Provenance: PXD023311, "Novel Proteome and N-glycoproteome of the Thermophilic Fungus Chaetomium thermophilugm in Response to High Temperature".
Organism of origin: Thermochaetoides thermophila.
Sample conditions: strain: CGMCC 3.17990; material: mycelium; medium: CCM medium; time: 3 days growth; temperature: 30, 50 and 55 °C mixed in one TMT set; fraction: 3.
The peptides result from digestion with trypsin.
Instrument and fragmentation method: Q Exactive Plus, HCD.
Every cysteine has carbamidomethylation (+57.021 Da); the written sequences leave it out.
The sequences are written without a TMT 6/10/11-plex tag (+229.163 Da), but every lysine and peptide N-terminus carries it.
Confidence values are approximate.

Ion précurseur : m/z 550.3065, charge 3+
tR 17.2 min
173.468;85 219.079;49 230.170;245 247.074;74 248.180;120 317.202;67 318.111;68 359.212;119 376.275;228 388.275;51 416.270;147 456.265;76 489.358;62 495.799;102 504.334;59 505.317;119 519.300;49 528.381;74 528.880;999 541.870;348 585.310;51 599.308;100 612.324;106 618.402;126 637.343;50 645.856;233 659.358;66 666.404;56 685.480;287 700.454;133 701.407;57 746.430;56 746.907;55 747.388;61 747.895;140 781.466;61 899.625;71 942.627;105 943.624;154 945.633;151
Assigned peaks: y5 at 612.324 | y11^2+ at 645.856 | b1 at 359.212 | b2 at 456.265 | b4 at 666.404 | b7^2+ at 519.300 | y11-NH3^2+ at 637.343 | tag ion at 230.170
Best hit: EPPLTNRPWGPR
How sure: high, 90%
Molecular formula: C72[13C]4H118N21[15N]O19; Theoretical neutral mass: 1647.9048 Da; Intensity explained: 18%; Backbone bonds with an ion: 4 of 11; Order not fixed by the main ion series: P3-L4, T5-R7, P8-R12